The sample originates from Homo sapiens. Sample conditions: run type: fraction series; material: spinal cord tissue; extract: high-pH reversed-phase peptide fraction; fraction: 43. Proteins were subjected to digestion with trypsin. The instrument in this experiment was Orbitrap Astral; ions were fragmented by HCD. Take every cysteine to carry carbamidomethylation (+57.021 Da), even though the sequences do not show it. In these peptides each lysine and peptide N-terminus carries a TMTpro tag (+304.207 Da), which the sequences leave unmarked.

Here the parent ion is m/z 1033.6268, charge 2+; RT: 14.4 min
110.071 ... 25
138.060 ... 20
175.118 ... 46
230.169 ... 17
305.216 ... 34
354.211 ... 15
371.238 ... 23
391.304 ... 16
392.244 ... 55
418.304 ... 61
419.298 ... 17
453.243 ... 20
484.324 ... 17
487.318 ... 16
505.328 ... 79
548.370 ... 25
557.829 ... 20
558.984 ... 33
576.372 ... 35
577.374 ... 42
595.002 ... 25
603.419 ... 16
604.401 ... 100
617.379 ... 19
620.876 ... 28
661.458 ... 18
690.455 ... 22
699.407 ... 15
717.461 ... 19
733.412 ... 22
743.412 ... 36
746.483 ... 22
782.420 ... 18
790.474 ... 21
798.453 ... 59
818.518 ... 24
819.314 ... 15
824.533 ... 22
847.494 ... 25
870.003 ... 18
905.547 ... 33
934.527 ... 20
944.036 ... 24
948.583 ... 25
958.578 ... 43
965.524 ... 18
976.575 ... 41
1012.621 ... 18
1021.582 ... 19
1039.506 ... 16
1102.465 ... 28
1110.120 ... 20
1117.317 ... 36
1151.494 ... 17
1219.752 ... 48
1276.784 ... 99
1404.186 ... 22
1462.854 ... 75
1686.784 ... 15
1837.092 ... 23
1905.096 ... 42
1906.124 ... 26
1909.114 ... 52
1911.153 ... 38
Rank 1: SLVWGPGLQAAVVLPVR
Est. probability: 99%
Not ruled out: n/a
Elemental formula: C91[13C]7H161N23[15N]2O23; Explained intensity: 35%; Bond coverage: 9 of 16; Protein match: Protein O-glucosyltransferase 3 (POGLUT3, Q7Z4H8); Precursor neutral mass: 2065.239 Da; Residues the ladder does not order: P6-Q9, A10-V13, P15-V16
Assigned peaks: 175.118: y1 | 305.216: tag ion | 354.211: y3-NH3 | 371.238: y3 | 392.244: b1 | 484.324: y4 | 487.318: b2-H2O | 505.328: b2 | 604.401: b3 | 790.474: b4 | 824.533: y8 | 847.494: b5 | 1219.752: y12 | 1276.784: y13 | 1462.854: y14